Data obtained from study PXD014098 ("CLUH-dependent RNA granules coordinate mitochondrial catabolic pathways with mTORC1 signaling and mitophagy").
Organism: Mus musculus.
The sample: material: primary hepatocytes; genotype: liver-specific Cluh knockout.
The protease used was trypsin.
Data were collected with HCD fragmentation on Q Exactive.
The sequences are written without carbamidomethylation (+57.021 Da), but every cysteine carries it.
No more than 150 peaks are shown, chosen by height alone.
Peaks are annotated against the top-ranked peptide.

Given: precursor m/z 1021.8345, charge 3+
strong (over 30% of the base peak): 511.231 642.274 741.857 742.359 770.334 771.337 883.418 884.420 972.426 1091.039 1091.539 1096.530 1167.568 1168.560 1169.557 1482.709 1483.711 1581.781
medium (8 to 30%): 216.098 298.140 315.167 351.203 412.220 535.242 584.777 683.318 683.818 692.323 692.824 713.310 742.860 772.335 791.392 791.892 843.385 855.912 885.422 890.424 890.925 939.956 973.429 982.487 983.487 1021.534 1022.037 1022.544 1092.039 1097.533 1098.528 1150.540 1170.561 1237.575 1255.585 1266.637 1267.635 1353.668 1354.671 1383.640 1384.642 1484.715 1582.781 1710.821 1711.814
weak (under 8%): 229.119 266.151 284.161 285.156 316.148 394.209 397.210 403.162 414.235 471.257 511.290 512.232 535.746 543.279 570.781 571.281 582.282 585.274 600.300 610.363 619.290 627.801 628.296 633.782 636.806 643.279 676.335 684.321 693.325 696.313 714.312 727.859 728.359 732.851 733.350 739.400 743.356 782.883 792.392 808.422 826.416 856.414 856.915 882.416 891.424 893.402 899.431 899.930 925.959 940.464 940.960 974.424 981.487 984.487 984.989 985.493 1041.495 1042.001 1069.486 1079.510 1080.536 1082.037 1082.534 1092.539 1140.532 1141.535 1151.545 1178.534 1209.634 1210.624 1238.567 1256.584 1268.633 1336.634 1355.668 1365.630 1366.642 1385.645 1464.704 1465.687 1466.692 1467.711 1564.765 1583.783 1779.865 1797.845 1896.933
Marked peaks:
m/z 351.203: y(3) +FGK
m/z 511.231: y(4) +C
m/z 642.274: y(5) +M
m/z 713.310: y(6) +A
m/z 770.334: y(7) +G
m/z 883.418: y(8) +I
m/z 982.487: y(9) +V
m/z 1096.530: y(10) +N
m/z 1167.568: y(11) +A
m/z 1266.637: y(12) +V
m/z 1353.668: y(13) +S
m/z 403.162: b(4)
m/z 696.313: b(7) +VGH
m/z 843.385: b(8) +F
m/z 972.426: b(9) +E
m/z 1069.486: b(10) +P
m/z 535.242: b(10)^2
m/z 584.777: b(11)^2 +V
m/z 1255.585: b(12) +S
m/z 628.296: b(12)^2
m/z 1383.640: b(13) +Q
m/z 692.323: b(13)^2
m/z 1482.709: b(14) +V
m/z 741.857: b(14)^2
m/z 1581.781: b(15) +V
m/z 791.392: b(15)^2
m/z 1710.821: b(16) +E
m/z 855.912: b(16)^2
m/z 1797.845: b(17) +S
m/z 899.431: b(17)^2
m/z 1896.933: b(18) +V
m/z 1041.495: b(20)^2 +AN
m/z 1091.039: b(21)^2 +V
m/z 1079.510: y(10)-17
m/z 1336.634: y(13)-17
m/z 1150.540: b(11)-18
m/z 1237.575: b(12)-18
m/z 619.290: b(12)-18^2
m/z 1365.630: b(13)-18
m/z 683.318: b(13)-18^2
m/z 1464.704: b(14)-18
m/z 1465.687: b(14)-17
m/z 732.851: b(14)-18^2
m/z 733.350: b(14)-17^2
m/z 1564.765: b(15)-17
m/z 782.883: b(15)-17^2
m/z 890.424: b(17)-18^2
m/z 939.956: b(18)-18^2
m/z 1082.037: b(21)-18^2
m/z 1082.534: b(21)-17^2
m/z 216.098: internal SQ
m/z 229.119: internal EV
m/z 266.151: internal PVS-18
m/z 284.161: internal PVS
m/z 285.156: internal VAN
m/z 298.140: internal VES-18
m/z 315.167: internal VSQ
m/z 316.148: internal VES
m/z 412.220: internal PVSQ
m/z 414.235: internal VSQV
m/z 511.290: internal PVSQV
m/z 512.232: y(4) 13C
m/z 535.746: b(10)^2 13C
m/z 585.274: b(11)^2 13C
m/z 643.279: y(5) 13C
m/z 683.818: b(13)-18^2 13C
m/z 684.321: b(13)-18^2 13C2
m/z 692.824: b(13)^2 13C
m/z 693.325: b(13)^2 13C2
m/z 714.312: y(6) 13C
m/z 742.359: b(14)^2 13C
m/z 742.860: b(14)^2 13C2
m/z 743.356: b(14)^2 13C3
m/z 771.337: y(7) 13C
m/z 772.335: y(7) 13C2
m/z 791.892: b(15)^2 13C
m/z 792.392: b(15)^2 13C2
m/z 856.414: b(16)^2 13C
m/z 856.915: b(16)^2 13C2
m/z 884.420: y(8) 13C
m/z 885.422: y(8) 13C2
m/z 890.925: b(17)-18^2 13C
m/z 891.424: b(17)-18^2 13C2
m/z 899.930: b(17)^2 13C
m/z 940.464: b(18)-18^2 13C
m/z 940.960: b(18)-18^2 13C2
m/z 973.429: b(9) 13C
m/z 974.424: b(9) 13C2
m/z 983.487: y(9) 13C
m/z 984.487: y(9) 13C2
m/z 985.493: y(9) 13C3
m/z 1042.001: b(20)^2 13C
m/z 1091.539: b(21)^2 13C
m/z 1092.039: b(21)^2 13C2
m/z 1092.539: b(21)^2 13C3
m/z 1097.533: y(10) 13C
m/z 1098.528: y(10) 13C2
m/z 1151.545: b(11)-18 13C
m/z 1256.584: b(12) 13C
m/z 1267.635: y(12) 13C
m/z 1268.633: y(12) 13C2
m/z 1354.671: y(13) 13C
m/z 1355.668: y(13) 13C2
m/z 1366.642: b(13)-18 13C
m/z 1384.642: b(13) 13C
m/z 1385.645: b(13) 13C2
m/z 1466.692: b(14)-17 13C
m/z 1483.711: b(14) 13C
m/z 1484.715: b(14) 13C2
m/z 1582.781: b(15) 13C
m/z 1583.783: b(15) 13C2
m/z 1711.814: b(16) 13C
Sequence: AMAEVGHFEPVSQVVESVANVIGAMCFGK
Conf.: 0.99
Modifications: only the fixed ones | Elemental formula: C134H211N35O41S3 | Theoretical neutral mass: 3062.4664 Da | Precursor mass error: +5.0 ppm | Backbone bonds with an ion: 21 of 28 | Protein match: Cytochrome P450 1A2 (Cyp1a2, P00186) | Location: 178-206 | Measured neutral mass: 3062.482 Da